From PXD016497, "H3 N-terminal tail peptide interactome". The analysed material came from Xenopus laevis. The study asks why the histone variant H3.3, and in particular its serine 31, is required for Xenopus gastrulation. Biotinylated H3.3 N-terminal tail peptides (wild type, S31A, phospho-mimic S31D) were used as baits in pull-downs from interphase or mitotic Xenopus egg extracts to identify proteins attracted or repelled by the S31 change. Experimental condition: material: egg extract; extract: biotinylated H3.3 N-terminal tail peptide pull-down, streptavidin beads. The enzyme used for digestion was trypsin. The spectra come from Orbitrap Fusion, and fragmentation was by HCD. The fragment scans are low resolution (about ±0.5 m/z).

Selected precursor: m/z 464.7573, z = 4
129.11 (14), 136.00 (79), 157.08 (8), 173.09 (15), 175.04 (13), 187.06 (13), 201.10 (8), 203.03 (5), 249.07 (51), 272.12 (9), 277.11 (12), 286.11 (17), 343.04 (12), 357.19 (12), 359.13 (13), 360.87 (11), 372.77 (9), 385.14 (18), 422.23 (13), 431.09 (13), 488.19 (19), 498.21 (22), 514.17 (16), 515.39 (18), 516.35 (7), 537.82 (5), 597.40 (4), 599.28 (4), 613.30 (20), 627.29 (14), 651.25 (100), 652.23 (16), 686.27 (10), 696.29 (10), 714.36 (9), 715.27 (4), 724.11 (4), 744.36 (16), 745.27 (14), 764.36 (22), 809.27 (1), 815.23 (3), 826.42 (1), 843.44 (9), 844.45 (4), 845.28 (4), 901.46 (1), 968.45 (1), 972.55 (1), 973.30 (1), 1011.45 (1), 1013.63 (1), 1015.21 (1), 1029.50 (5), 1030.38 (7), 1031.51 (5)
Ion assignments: y1 (175.04) | y2 (272.12) | y3++ (201.10) | y4 (514.17) | y5 (613.30) | y6 (744.36) | y6++ (372.77) | y7 (843.44) | y7++ (422.23) | y8 (972.55) | y9 (1029.50) | y9++ (515.39) | b2 (286.11) | b3 (385.14) | b4 (498.21) | b5 (627.29) | b6 (714.36) | y1-H2O (157.08) | b6-H2O (696.29) | a1 (129.11) | a3 (357.19) | a5 (599.28) | a6 (686.27) | b6 iso1 (715.27) | y7 iso1 (844.45)
Putative IDs: {"REVLESLGEVMVNKPR": 0.99}
Calculated monoisotopic mass: 1854.9986 Da
Mass error: +0.8 ppm
Share of listed intensity explained: 39%
Precursor neutral mass: 1855.000 Da
Order not shown by the fragments: R1-E2